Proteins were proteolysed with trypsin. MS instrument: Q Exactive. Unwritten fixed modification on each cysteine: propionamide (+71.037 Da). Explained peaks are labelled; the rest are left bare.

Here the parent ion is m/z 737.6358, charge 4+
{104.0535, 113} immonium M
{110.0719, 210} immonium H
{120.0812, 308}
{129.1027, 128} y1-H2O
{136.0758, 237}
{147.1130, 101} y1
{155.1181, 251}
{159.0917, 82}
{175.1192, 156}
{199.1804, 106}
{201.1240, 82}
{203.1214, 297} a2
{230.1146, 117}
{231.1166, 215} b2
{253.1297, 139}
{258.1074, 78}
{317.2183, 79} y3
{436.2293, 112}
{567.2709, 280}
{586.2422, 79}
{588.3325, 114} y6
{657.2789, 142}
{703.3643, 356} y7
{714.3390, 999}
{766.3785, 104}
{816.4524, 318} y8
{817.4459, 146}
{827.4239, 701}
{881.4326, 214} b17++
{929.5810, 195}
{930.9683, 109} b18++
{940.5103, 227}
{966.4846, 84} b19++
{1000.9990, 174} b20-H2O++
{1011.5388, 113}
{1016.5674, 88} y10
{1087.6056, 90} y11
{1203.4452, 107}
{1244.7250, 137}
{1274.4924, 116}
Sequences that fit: {"VMVLNASHASLVSHADEVASLIDEAAGLK": 0.90}
Precursor mass error: +0.7 ppm
Matched intensity: 35%
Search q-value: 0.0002
Measured neutral mass: 2946.514 Da
Residues the ladder does not order: V1-M2, V3-E17, S20-L21, E24-A26, G27-L28